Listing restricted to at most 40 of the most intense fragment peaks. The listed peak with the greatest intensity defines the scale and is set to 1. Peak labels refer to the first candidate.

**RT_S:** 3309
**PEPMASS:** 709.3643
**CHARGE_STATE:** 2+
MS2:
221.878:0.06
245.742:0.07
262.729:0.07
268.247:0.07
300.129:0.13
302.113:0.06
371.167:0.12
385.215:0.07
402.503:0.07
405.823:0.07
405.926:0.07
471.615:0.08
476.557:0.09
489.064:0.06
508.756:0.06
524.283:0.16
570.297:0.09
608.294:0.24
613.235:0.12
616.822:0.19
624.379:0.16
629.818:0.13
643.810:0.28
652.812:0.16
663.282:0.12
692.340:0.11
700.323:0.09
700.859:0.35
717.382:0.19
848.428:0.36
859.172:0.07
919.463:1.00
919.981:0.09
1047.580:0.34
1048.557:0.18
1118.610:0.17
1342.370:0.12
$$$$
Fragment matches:
- y9, 919.463
- y8, 848.428
- prec-NH3 2+, 700.859
- b13 2+, 643.810
- b12 2+, 608.294
- y7, 717.382
- y12 2+, 616.822
- y11, 1118.610
- y10 2+, 524.283
- b3, 300.129
- b4, 371.167
- b6, 570.297
- internal-NAKA, 385.215
Possible peptides:
- ANNAKAMSARAEAI, firm
Modifications: none
Chemical formula: C57H100N20O20S
Monoisotopic mass: 1416.7143 Da
Bond coverage: 8 of 13
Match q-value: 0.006
From protein: Large ribosomal subunit protein eL29 (RPL29, P47914)
Location: 59-72
Measured neutral mass: 1416.714 Da

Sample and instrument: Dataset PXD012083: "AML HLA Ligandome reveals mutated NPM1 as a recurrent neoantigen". Biological source: Homo sapiens. Recorded for this sample: material: peripheral blood mononuclear cells; clinical group: acute myeloid leukemia; extract: HLA-bound peptides (immunoprecipitation). The peptides under study were measured in the absence of a protease digestion step. For these spectra the fragmentation method was CID.